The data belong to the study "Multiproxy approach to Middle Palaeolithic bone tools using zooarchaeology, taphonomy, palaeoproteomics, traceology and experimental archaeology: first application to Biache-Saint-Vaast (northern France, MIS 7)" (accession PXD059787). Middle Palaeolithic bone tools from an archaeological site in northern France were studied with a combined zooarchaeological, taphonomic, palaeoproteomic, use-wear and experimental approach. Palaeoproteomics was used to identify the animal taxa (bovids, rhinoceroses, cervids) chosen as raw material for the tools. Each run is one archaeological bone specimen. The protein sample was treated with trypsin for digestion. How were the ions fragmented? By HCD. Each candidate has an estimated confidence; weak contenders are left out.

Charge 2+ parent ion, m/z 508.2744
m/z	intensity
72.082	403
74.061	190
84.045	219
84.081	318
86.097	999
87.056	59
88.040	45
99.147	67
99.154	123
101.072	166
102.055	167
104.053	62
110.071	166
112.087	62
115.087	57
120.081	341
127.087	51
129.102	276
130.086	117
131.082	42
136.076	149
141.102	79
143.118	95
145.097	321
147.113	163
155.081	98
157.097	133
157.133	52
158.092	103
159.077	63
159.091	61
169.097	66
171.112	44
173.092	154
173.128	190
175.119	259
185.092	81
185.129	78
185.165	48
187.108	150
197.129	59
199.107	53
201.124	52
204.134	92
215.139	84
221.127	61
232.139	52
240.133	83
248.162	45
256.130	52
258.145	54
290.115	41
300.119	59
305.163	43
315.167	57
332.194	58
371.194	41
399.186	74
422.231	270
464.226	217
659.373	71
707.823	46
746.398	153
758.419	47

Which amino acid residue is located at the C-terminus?
Lysine (K)

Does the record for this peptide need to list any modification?
No.

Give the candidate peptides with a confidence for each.
TAPSDVLQGK
Assignment confidence: 99%

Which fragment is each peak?
Imm-V	72.082
a1	74.061
Imm-Q-NH3	84.045
Imm-K-NH3	84.081
Imm-L/I	86.097
Imm-D	88.040
Imm-Q	101.072
y1-H2O	129.102
y1-NH3	130.086
int(AP-CO)	141.102
a2	145.097
y1	147.113
b2-H2O	155.081
int(PS-CO)	157.097
int(AP)	169.097
b2	173.092
int(PS)	185.092
y2-NH3	187.108
y2	204.134
int(APS)	256.130
int(PSD)	300.119
y3-NH3	315.167
y3	332.194
int(PSDV)	399.186
y8^2+	422.231
y6	659.373
y7	746.398

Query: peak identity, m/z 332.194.
The peak at m/z 332.194 belongs to y3, i.e. the last 3 residues (QGK), charge 1+.

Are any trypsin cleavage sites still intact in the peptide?
None.

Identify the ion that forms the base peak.
Peak at m/z 86.097, assigned Imm-L/I: the immonium ion of leucine or isoleucine.

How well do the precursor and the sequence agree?
Error in ppm: -0.3 (calculated m/z 508.2746).